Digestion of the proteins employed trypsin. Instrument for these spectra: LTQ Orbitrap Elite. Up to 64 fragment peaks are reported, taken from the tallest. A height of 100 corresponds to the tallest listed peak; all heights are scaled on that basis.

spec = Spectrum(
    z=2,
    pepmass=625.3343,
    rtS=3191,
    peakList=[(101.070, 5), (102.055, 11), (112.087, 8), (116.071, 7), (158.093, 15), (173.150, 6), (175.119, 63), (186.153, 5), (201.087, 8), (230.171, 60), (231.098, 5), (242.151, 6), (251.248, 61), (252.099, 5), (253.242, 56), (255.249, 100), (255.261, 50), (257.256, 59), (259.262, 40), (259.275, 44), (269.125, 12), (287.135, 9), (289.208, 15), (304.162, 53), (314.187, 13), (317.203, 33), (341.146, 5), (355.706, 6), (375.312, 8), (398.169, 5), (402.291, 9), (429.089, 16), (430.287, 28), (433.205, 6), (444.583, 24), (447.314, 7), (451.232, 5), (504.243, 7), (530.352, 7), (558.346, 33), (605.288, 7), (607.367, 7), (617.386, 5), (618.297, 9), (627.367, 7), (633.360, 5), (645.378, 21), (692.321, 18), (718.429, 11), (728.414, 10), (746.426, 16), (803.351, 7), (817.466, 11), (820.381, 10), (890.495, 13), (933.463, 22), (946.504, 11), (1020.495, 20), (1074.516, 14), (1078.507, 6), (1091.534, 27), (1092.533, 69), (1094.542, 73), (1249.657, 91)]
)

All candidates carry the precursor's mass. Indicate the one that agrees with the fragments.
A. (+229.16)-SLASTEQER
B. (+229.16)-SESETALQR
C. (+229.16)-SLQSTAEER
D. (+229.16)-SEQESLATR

C
Number of matched b and y ions: 7 for A, 3 for B, 15 for C and 3 for D.

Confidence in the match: 99%
Assigned peaks: 101.070 is Imm-Q; 102.055 is Imm-E; 112.087 is Imm-R-NH3; 158.093 is y1-NH3; 175.119 is y1; 230.171 is tag ion; 287.135 is y2-NH3; 289.208 is a1; 304.162 is y2; 317.203 is b1; 402.291 is a2; 430.287 is b2; 433.205 is y3; 504.243 is y4; 530.352 is a3; 558.346 is b3; 605.288 is y5; 617.386 is a4; 627.367 is b4-H2O; 645.378 is b4; 692.321 is y6; 718.429 is a5; 728.414 is b5-H2O; 746.426 is b5; 803.351 is y7-NH3; 817.466 is b6; 820.381 is y7; 933.463 is y8; 946.504 is b7; 1249.657 is precursor